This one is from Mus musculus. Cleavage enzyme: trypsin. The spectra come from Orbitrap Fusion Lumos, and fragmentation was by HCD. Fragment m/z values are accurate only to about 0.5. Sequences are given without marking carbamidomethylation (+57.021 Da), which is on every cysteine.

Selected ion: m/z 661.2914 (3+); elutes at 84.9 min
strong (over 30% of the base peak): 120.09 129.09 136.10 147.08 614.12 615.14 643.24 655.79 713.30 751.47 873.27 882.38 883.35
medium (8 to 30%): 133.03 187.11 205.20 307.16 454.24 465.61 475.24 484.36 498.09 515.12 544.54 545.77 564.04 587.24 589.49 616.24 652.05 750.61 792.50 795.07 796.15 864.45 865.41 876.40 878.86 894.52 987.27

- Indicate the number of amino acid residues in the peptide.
  16 residues.

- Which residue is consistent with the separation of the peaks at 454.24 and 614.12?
  With a residue mass of 160.03, cysteine (C) with carbamidomethylation matches the gap of 159.88.

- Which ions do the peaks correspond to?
  147.08 y1, 307.16 y2, 454.24 y3, 614.12 y4, 713.30 y5, 873.27 y6, 987.27 y7, 751.47 y12++, 544.54 y13+++, 205.20 b2, 882.38 b8, 498.09 b9++, 129.09 y1-H2O, 187.11 b2-H2O, 120.09 immonium F, 615.14 y4 iso1

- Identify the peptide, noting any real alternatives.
  FGFEKGESINCVCFCK
Assignment confidence: almost certain, 99%
Not ruled out: none in contention

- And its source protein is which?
  Intraflagellar transport protein 140 homolog (Ift140, E9PY46), residues 319 to 334.

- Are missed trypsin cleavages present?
  1, after K5.